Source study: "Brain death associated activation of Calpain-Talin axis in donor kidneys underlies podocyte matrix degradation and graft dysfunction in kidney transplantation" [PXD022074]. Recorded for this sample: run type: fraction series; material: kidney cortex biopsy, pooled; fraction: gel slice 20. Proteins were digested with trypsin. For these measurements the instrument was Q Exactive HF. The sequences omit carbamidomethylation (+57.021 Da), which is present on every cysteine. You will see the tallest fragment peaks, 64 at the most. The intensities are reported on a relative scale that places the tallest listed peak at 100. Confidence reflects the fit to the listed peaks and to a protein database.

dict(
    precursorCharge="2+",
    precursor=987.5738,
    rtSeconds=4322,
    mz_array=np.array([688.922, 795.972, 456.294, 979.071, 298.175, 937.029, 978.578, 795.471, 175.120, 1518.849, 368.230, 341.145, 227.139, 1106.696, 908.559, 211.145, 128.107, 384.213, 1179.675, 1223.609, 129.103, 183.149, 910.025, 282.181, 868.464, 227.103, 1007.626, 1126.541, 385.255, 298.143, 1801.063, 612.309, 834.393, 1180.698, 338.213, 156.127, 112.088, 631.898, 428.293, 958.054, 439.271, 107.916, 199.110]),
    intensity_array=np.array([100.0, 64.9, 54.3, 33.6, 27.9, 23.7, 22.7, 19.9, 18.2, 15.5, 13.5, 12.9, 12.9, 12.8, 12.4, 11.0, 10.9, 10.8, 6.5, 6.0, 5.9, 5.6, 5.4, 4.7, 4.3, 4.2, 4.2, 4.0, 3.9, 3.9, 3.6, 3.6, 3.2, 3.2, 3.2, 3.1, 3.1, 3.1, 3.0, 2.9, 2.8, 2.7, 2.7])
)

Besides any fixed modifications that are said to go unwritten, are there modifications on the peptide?
Yes; acetylation on the N-terminus.

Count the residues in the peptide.
17 amino acid residues.

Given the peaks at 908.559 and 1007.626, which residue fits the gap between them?
The residue mass of valine (V) is 99.068, which matches the gap of 99.067.

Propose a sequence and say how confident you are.
[+42.0106]-LLDVDNRVVLPIEAPIR
Confidence: strong, 90%

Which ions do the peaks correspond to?
175.12 = y1 +R; 385.26 = y3 +PI; 456.29 = y4 +A; 795.47 = y7 +PIE; 908.56 = y8 +L; 1007.63 = y9 +V; 1106.70 = y10 +V; 631.90 = y11^2 +R; 688.92 = y12^2 +N; 795.97 = y14^2 +VD; 910.03 = y16^2 +LD; 384.21 = b3 +[+42.0106]-LLD; 868.46 = b7; 1179.68 = b10 +VVL; 1518.85 = b13 +PIE; 368.23 = y3-17; 439.27 = y4-17; 128.11 = a1; 978.58 = prec-18^2; 979.07 = prec-17^2; 183.15 = int LP-28; 211.15 = int LP; 282.18 = int API; 112.09 = Imm-R-17

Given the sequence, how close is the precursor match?
The mass error is +1.1 ppm, as the calculated m/z is 987.5728.

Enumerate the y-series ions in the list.
y1, y3, y4, y7, y8, y9, y10, y11, y12, y14 and y16.